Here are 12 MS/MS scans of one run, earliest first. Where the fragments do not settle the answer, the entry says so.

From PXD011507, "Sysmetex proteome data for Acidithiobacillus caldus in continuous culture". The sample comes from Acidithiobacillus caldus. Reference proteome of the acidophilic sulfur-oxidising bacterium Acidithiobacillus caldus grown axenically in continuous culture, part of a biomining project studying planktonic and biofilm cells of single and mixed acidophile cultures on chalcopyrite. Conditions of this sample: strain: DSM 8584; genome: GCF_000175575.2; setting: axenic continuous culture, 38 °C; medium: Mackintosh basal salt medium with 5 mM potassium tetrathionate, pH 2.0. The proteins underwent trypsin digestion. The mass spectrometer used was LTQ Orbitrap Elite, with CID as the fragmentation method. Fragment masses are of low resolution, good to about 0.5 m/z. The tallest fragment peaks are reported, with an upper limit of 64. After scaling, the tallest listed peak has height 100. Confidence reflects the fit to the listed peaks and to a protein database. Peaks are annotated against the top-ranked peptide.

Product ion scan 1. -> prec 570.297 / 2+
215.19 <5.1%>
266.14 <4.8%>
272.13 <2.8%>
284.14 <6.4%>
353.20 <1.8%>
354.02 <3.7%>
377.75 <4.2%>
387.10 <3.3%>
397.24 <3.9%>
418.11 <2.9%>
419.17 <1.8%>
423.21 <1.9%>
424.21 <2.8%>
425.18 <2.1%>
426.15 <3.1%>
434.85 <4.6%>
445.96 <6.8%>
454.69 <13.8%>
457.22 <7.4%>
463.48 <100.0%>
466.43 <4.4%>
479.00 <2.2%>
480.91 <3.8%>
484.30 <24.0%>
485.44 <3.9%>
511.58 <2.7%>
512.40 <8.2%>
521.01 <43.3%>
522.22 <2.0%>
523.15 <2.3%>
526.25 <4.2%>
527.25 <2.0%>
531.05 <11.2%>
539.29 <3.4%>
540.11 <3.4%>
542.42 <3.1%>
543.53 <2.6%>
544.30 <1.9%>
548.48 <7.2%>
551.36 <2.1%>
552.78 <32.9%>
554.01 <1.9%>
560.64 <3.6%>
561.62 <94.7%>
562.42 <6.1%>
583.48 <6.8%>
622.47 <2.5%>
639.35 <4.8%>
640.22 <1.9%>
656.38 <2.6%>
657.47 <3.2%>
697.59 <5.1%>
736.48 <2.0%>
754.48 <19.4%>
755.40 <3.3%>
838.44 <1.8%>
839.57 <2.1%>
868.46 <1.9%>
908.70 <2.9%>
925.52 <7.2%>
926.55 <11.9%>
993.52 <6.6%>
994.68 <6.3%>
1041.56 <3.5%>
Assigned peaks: y2 +HK 284.14, y3 +I 397.24, y4 +S 484.30, y5 +V 583.48, y6 +N 697.59, y7 +G 754.48, y7^2 377.75, y8^2 +N 434.85, y9 +G 925.52, y9^2 463.48, y10^2 +D 521.01, b2 +VD 215.19, b3 +G 272.13, b7 656.38, b10 +SIH 993.52, y2-18 266.14, y7-18 736.48, b6-18 539.29, b7-17 639.35, b9-18 838.44, y9-18^2 or y9-17^2 454.69, precursor-18^2 561.62, y4 isotope 485.44, b7-17 isotope 640.22, y7 isotope 755.40
Shortlist:
1) VDGNGNVSIHK (prob. 0.99)
Intensity explained: 68%
Bond coverage: 10 of 10
Measured neutral mass: 1138.579 Da

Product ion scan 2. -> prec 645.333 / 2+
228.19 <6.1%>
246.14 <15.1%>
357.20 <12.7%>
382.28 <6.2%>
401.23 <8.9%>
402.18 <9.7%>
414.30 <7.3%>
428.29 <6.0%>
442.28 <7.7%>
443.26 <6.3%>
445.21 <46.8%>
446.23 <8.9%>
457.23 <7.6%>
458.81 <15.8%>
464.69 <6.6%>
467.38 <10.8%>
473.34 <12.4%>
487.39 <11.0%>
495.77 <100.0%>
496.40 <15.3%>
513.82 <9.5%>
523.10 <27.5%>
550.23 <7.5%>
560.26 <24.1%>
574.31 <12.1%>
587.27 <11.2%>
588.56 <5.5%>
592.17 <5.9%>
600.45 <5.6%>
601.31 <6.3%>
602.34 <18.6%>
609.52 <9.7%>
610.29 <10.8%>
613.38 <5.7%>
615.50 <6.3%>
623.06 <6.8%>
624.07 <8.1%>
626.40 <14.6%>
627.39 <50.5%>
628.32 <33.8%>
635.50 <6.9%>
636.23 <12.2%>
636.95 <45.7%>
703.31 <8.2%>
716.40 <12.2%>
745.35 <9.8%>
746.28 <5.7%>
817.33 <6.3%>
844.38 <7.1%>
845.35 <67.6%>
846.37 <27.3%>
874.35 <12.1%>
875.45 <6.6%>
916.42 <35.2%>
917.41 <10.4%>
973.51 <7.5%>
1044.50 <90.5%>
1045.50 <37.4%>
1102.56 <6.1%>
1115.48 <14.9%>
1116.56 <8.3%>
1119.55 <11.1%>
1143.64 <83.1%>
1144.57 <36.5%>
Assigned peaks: y2 +VK 246.14, y4 +AQ 445.21, y5 +E 574.31, y6 +E 703.31, y8^2 +MR 495.77, y9 +E 1119.55, y9^2 560.26, y10^2 +V 610.29, b5 587.27, b6 +E 716.40, b7 +E 845.35, b8 +A 916.42, b8^2 458.81, b9 +Q 1044.50, b10 +V 1143.64, y2-18 228.19, y3-17 357.20, y4-17 428.29, y8-17 973.51, y9-17 1102.56, a7 817.33, precursor-18^2 636.23, y4 isotope 446.23, b7 isotope 846.37, b8 isotope 917.41, b9 isotope 1045.50, b10 isotope 1144.57
Shortlist:
1) AVEMREEAQVK (prob. 0.99)
Intensity explained: 62%
Bond coverage: 9 of 10
Measured neutral mass: 1288.651 Da

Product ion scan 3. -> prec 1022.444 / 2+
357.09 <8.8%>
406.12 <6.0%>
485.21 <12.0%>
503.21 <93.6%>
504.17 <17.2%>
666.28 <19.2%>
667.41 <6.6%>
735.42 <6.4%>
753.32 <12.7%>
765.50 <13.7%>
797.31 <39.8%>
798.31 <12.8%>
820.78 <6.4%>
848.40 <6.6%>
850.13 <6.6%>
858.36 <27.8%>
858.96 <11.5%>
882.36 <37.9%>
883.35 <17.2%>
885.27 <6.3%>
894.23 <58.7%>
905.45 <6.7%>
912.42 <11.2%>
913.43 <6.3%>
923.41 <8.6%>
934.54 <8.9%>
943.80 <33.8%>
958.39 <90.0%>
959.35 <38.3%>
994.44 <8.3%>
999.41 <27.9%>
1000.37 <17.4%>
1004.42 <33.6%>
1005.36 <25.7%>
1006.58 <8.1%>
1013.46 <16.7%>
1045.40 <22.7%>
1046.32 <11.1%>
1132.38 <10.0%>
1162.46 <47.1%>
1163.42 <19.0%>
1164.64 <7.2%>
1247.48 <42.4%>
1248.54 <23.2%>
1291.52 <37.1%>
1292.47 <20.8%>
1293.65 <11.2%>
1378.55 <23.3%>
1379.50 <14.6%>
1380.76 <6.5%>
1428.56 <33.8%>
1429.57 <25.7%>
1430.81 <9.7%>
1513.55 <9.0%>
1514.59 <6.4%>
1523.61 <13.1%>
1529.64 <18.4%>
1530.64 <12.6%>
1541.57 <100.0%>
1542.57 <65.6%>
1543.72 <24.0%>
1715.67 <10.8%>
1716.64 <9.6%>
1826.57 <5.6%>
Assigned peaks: y4 406.12, y5 +P 503.21, y6 +Y 666.28, y7 +M 797.31, y8 +D 912.42, y9 +S 999.41, y10 +Y 1162.46, y11 +E 1291.52, y12 +H 1428.56, y13 +T 1529.64, y13^2 765.50, y15 +GE 1715.67, y15^2 858.36, y16^2 +A 894.23, y17^2 +V 943.80, b8 753.32, b9 +E 882.36, b10 +Y 1045.40, b11 +S 1132.38, b12 +D 1247.48, b13 +M 1378.55, b14 +Y 1541.57, b16^2 +PG 848.40, b17 +M 1826.57, y5-18 485.21, y14-18^2 820.78, y17-18^2 934.54, b8-18 735.42, b14-18 1523.61, a14 1513.55, precursor-18^2 1013.46, y5 isotope 504.17, y6 isotope 667.41, y7 isotope 798.31, b9 isotope 883.35, y8 isotope 913.43, y9 isotope 1000.37, b10 isotope 1046.32, y10 isotope 1163.42, b12 isotope 1248.54, y11 isotope 1292.47, b13 isotope 1379.50, y12 isotope 1429.57, y13 isotope 1530.64, b14 isotope 1542.57, y15 isotope 1716.64
Shortlist:
1) SAVAGETHEYSDMYPGMAK (prob. 0.99)
Intensity explained: 77%
Bond coverage: 15 of 18
Measured neutral mass: 2042.873 Da

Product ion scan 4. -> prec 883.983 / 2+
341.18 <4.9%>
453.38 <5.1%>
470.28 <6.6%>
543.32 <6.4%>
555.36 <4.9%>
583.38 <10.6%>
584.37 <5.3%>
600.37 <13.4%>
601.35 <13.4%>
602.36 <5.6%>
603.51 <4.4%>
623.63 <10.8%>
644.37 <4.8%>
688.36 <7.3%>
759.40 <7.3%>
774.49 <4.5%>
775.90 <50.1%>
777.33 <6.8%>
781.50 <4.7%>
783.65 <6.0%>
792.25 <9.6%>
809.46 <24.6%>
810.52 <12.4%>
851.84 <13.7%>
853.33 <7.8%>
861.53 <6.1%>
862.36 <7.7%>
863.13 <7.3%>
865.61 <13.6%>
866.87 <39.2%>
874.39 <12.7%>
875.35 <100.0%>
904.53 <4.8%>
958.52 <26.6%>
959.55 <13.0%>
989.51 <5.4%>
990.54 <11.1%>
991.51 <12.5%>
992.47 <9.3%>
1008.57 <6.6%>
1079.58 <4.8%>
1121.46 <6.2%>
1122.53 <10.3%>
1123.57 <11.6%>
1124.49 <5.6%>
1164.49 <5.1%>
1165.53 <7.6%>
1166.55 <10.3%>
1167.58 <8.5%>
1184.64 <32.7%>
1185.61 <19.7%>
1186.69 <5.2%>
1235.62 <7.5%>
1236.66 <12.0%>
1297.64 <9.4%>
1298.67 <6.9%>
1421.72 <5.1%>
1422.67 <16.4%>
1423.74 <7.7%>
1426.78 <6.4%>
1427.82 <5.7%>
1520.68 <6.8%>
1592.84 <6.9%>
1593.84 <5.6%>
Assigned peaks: y7 688.36, y8 +A 759.40, y10 +AQ 958.52, y12 +PE 1184.64, y13 +L 1297.64, y14 +E 1426.78, b3 +ALR 341.18, b4 +E 470.28, b5 +L 583.38, b7 +PE 809.46, b9 +AQ 1008.57, b10 +A 1079.58, b16 1592.84, y5-17 543.32, y12-18 1166.55, b4-17 453.38, b9-18 990.54, b9-17 991.51, a5 555.36, a7 781.50, y15^2 or b7-17 792.25, precursor-18^2 875.35, b5 isotope 584.37, b7 isotope 810.52, y10 isotope 959.55, b9-17 isotope 992.47, y12 isotope 1185.61, y13 isotope 1298.67, y14 isotope 1427.82, b16 isotope 1593.84
Shortlist:
1) ALRELPEAQAGAASLNR (prob. 0.99)
Intensity explained: 53%
Bond coverage: 7 of 16
Measured neutral mass: 1765.951 Da

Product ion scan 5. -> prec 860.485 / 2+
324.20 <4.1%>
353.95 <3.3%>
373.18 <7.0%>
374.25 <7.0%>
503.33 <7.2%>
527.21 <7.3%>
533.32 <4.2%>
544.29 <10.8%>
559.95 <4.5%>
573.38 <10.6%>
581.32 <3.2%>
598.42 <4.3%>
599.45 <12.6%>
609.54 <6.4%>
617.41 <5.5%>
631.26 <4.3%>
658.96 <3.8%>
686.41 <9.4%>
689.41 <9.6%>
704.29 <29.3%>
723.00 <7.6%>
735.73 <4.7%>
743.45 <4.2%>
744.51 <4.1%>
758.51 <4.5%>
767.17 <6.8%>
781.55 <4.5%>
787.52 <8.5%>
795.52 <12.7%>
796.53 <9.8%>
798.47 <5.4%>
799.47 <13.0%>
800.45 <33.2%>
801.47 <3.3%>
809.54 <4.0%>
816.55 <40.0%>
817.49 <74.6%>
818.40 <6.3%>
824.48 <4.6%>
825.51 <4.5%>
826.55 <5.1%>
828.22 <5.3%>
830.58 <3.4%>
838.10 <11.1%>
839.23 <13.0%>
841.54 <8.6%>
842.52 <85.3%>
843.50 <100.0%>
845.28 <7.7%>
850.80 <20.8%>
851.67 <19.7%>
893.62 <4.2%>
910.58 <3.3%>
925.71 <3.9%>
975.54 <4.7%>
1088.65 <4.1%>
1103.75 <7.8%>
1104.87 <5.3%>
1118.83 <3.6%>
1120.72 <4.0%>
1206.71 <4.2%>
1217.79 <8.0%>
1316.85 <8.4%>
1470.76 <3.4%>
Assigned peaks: y4 503.33, y8 925.71, y12^2 704.29, b7 795.52, b10 +PLL 1118.83, b11 +V 1217.79, b12 +V 1316.85, b14^2 +QE 787.52
Shortlist:
1) IAEMGHRPLLVVQEK (prob. 0.80)
2) SVHFQPIPSQPGLRR selected as M+1 (prob. 0.10)
Measured neutral mass: 1718.955 Da

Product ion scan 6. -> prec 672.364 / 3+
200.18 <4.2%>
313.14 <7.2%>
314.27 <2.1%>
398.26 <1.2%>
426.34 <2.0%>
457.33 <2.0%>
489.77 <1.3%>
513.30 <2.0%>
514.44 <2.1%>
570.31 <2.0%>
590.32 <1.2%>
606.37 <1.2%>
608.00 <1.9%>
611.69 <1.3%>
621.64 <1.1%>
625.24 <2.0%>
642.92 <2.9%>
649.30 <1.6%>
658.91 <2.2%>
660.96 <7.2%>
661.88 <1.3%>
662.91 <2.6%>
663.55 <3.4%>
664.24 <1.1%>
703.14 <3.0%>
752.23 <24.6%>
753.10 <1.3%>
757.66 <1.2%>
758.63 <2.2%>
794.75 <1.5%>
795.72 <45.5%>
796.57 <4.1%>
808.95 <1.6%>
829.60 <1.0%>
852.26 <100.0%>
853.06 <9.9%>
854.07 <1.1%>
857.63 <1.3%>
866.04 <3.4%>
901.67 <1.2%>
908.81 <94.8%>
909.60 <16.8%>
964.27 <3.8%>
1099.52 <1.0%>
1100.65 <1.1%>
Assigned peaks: y13^2 752.23, y14^2 +S 795.72, y15^2 +I 852.26, y16^2 +I 908.81, b2 +AQ 200.18, b3 +I 313.14, b5 +IS 513.30, b13^2 658.91
Shortlist:
1) AQIISPLLGQSAHYPTYR (prob. 0.90)
Intensity explained: 74%
Bond coverage: 5 of 17
Measured neutral mass: 2014.070 Da

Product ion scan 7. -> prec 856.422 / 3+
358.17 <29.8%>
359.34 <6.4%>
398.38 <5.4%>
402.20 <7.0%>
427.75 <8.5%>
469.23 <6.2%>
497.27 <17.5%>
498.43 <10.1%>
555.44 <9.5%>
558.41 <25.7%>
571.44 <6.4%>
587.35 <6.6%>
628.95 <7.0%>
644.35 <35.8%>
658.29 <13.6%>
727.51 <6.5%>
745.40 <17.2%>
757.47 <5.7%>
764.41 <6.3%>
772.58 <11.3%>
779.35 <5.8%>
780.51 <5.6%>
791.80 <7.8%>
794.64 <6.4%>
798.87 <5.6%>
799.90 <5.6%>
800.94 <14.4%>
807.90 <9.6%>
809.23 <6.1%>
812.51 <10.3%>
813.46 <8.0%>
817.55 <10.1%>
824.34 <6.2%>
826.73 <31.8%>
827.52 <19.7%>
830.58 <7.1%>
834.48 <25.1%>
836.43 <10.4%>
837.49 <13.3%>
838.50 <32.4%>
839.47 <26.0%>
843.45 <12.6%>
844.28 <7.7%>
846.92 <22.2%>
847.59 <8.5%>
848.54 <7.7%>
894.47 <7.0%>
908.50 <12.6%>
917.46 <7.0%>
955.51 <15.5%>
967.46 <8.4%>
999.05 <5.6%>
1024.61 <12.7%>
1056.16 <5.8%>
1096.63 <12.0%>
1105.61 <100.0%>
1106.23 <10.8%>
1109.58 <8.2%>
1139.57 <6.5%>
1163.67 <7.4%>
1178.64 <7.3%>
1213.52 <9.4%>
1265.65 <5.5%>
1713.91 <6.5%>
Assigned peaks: y3 +PNK 358.17, y5 +NV 571.44, y6 +S 658.29, y7 +V 757.47, y8^2 +P 427.75, y9 +L 967.46, y10 +G 1024.61, y11 +D 1139.57, b7 834.48, b11 1178.64, b12 +S 1265.65, b14^2 +YD 772.58, b15^2 +G 800.94, b16 +L 1713.91, b18^2 +PV 955.51, b20^2 +SN 1056.16, b21^2 +V 1105.61, y8-18 836.43, y8-17 837.49, y16-18^2 807.90, b15-18^2 791.80, b21-18^2 1096.63, y3 isotope 359.34
Shortlist:
1) ATFDHYVTSGVSYDGLPVSNVPNK (prob. 0.99)
Intensity explained: 42%
Bond coverage: 12 of 23
Measured neutral mass: 2566.244 Da

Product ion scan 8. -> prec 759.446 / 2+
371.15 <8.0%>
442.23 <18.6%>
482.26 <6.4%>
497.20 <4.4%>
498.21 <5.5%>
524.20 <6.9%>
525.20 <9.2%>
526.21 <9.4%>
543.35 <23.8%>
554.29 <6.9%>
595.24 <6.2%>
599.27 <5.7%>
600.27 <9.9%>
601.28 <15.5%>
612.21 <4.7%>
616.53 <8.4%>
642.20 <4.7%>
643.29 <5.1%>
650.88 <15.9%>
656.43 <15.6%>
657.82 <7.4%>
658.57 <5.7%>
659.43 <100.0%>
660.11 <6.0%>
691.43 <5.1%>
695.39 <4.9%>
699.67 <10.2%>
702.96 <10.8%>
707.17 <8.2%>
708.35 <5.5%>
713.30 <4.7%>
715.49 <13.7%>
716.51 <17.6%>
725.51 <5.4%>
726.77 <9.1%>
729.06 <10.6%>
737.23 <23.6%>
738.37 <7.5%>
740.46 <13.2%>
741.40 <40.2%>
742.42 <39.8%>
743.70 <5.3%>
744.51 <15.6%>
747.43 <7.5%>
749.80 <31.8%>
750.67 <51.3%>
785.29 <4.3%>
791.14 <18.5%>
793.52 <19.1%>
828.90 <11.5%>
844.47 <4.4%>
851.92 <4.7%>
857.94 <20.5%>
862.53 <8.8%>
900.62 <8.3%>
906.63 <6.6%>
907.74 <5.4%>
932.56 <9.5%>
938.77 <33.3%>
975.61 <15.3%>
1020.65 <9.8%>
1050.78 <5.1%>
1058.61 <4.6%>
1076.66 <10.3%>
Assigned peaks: y4 442.23, y5 +T 543.35, y6 +I 656.43, y7 +H 793.52, y8 +L 906.63, y9 +N 1020.65, y12^2 +PLS 659.43, y13^2 +S 702.96, b5 498.21, b7 +NL 725.51, b8 +H 862.53, b9 +I 975.61, b10 +T 1076.66, b6-17 595.24, b8-18 844.47, b10-18 1058.61, precursor-18^2 750.67
Shortlist:
1) ISPLSNLHITPGIR (prob. 0.99)
Intensity explained: 37%
Bond coverage: 8 of 13
Measured neutral mass: 1516.877 Da

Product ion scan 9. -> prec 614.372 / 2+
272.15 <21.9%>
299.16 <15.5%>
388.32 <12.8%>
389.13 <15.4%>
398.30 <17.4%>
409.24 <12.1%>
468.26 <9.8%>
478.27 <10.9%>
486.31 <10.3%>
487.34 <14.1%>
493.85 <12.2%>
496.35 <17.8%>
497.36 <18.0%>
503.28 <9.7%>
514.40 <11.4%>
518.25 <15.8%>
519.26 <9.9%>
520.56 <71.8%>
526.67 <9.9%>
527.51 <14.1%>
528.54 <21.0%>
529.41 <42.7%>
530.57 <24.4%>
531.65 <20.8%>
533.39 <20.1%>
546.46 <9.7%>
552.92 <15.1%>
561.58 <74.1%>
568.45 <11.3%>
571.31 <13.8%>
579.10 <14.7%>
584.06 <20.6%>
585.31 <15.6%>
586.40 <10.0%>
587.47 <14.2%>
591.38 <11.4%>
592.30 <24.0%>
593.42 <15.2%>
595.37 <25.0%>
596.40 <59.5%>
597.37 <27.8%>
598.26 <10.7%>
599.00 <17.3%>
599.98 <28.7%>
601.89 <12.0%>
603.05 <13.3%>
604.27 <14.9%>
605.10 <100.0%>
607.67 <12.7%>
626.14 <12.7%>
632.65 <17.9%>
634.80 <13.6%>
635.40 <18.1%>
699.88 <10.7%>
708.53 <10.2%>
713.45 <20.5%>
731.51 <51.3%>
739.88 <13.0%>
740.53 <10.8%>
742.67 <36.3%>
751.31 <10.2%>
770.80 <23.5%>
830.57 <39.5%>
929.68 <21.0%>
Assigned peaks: y3 +LKK 388.32, y4 +D 503.28, y6 +VE 731.51, y7 +V 830.57, y8 +V 929.68, y9^2 +Q 529.41, y10^2 +V 579.10, b3 +AVQ 299.16, b4 +V 398.30, b5 +V 497.36, b6 +V 596.40, y4-17 486.31, y6-18 713.45, y9-18^2 520.56, precursor-18^2 605.10, b6 isotope 597.37
Shortlist:
1) AVQVVVEDLKK (prob. 0.99)
Intensity explained: 40%
Bond coverage: 8 of 10
Measured neutral mass: 1226.729 Da

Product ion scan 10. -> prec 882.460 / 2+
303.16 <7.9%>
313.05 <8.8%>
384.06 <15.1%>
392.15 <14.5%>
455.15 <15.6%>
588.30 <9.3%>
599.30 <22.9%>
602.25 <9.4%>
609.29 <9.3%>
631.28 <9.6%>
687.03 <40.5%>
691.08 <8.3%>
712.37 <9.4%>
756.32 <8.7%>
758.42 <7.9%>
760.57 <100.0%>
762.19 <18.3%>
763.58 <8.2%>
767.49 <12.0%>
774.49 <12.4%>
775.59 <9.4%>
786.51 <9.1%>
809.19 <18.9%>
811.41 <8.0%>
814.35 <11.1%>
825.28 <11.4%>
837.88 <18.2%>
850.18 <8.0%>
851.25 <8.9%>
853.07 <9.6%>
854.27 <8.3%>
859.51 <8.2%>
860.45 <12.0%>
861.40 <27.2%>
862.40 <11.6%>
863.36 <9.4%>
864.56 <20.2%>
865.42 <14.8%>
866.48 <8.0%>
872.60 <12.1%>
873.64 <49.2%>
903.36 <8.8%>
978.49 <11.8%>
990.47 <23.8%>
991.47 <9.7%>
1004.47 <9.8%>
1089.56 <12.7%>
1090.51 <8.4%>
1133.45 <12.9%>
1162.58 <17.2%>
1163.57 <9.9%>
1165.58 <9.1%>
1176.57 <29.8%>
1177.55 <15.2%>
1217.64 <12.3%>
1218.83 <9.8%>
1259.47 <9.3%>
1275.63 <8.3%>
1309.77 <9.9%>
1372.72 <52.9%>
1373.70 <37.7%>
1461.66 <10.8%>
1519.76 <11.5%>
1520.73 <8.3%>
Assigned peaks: y3 +VGK 303.16, y8 861.40, y9 +E 990.47, y10 +V 1089.56, y11 +S 1176.57, y12 +V 1275.63, y13 +P 1372.72, y13^2 687.03, y14 +F 1519.76, y14^2 760.57, y15^2 +P 809.19, b3 +FPF 392.15, b5 +PV 588.30, b7 +SV 774.49, b8 +E 903.36, b11 +GQE 1217.64, b13 +ML 1461.66, b7-18 756.32, precursor-18^2 873.64, y8 isotope 862.40, y9 isotope 991.47, y10 isotope 1090.51, y11 isotope 1177.55, b11 isotope 1218.83, y13 isotope 1373.70, y14 isotope 1520.73
Shortlist:
1) FPFPVSVEGQEMLVGK (prob. 0.99)
Intensity explained: 56%
Bond coverage: 10 of 15
Measured neutral mass: 1762.905 Da

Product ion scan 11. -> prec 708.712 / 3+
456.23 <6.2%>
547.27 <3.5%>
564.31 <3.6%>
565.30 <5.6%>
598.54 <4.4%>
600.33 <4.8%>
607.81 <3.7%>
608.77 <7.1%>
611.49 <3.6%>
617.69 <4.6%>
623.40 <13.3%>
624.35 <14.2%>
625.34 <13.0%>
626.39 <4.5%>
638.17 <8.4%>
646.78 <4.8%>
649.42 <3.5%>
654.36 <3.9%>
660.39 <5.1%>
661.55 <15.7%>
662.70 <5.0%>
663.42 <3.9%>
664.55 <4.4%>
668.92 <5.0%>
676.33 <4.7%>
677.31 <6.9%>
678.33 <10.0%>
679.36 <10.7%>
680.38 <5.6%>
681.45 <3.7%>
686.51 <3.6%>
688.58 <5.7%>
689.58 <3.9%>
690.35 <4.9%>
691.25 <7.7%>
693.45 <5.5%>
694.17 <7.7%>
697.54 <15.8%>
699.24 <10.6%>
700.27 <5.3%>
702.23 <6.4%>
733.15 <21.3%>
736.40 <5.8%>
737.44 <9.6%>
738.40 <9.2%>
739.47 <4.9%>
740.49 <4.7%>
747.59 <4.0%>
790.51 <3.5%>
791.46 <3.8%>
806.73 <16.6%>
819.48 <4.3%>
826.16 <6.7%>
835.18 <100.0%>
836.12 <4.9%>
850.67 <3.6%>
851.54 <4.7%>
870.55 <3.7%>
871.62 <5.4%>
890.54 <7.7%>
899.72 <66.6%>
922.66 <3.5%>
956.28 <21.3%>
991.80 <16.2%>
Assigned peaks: y12^2 697.54, y13^2 +A 733.15, y14^2 +F 806.73, y15^2 +G 835.18, y16^2 +E 899.72, y17^2 +L 956.28, y18^2 +A 991.80, y18^3 661.55, b5 456.23, b7 +GF 660.39
Shortlist:
1) AAALEGFATATDLADYLVRR (prob. 0.90)
Intensity explained: 47%
Bond coverage: 7 of 19
Measured neutral mass: 2123.114 Da

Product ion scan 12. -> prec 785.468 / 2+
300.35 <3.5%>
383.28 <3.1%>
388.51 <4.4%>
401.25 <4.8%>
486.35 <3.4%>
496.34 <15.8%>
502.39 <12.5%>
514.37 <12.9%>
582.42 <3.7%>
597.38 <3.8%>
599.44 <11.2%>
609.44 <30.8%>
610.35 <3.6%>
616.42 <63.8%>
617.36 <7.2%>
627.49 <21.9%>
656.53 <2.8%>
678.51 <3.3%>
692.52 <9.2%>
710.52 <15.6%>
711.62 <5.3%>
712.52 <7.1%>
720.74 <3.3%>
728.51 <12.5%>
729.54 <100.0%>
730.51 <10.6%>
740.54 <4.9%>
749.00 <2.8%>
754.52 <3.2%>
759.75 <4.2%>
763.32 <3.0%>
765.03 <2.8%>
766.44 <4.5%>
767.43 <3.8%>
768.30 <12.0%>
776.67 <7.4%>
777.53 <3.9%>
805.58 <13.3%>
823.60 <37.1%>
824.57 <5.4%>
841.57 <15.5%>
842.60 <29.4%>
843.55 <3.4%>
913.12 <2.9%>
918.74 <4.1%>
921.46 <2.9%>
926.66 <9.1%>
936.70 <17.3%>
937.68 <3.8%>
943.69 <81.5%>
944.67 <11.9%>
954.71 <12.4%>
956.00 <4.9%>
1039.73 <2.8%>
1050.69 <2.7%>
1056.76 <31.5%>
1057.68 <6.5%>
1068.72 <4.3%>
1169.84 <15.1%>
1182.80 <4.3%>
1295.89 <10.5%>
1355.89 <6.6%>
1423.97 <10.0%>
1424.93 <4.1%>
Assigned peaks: y3 +LQK 388.51, y4 +N 502.39, y5 +N 616.42, y6 +L 729.54, y7 +I 842.60, y8 +T 943.69, y9 +I 1056.76, y10 +L 1169.84, y12 +GE 1355.89, y12^2 678.51, b4 401.25, b5 +L 514.37, b6 +I 627.49, b7 +T 728.51, b8 +I 841.57, b9 +L 954.71, b10 +N 1068.72, b11 +N 1182.80, b12 +L 1295.89, b13 +Q 1423.97, y6-17 712.52, y9-17 1039.73, b4-18 383.28, b5-18 496.34, b6-18 609.44, b7-18 710.52, b8-18 823.60, b9-18 936.70, b10-18 1050.69, a5 486.35, a6 or y5-17 599.44, y8-17 or a9 926.66, precursor-18^2 776.67, b6-18 isotope 610.35, y5 isotope 617.36, y6 isotope 730.51, y7 isotope 843.55, y8 isotope 944.67, y9 isotope 1057.68, b13 isotope 1424.93
Shortlist:
1) TLGELITILNNLQK (prob. 0.99)
Intensity explained: 85%
Bond coverage: 11 of 13
Measured neutral mass: 1568.921 Da